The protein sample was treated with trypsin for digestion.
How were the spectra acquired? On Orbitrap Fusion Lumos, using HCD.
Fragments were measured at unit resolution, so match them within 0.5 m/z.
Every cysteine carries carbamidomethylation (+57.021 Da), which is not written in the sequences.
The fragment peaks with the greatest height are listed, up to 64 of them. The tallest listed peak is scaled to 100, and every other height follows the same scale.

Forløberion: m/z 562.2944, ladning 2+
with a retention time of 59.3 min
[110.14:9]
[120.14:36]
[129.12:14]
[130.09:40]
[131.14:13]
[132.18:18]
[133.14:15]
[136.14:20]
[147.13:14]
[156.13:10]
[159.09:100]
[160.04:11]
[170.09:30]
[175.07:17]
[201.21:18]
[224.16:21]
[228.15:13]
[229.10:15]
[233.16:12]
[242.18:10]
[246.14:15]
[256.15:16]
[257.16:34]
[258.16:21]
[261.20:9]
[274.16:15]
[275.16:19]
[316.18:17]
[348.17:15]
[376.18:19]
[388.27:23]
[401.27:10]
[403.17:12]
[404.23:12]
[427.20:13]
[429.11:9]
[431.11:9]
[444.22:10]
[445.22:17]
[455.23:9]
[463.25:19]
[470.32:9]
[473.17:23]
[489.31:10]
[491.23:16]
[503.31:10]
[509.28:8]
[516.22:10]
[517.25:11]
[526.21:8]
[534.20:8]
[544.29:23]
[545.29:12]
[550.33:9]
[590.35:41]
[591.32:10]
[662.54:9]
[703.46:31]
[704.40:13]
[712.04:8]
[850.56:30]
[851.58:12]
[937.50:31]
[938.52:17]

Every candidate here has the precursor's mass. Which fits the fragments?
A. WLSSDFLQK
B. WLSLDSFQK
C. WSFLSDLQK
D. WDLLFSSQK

It's C: WSFLSDLQK. Matched fragment ions of the b and y series: 4 for A, 4 for B, 10 for C and 3 for D.

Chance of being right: 99%
Marked peaks: [(147.13, "y1"), (275.16, "y2"), (388.27, "y3"), (503.31, "y4"), (590.35, "y5"), (703.46, "y6"), (850.56, "y7"), (937.50, "y8"), (274.16, "b2"), (534.20, "b4"), (129.12, "y1-H2O"), (130.09, "y1-NH3"), (257.16, "y2-H2O"), (256.15, "b2-H2O"), (403.17, "b3-H2O"), (516.22, "b4-H2O"), (246.14, "a2"), (120.14, "imm F"), (591.32, "y5 M+1"), (704.40, "y6 M+1"), (851.58, "y7 M+1"), (938.52, "y8 M+1")]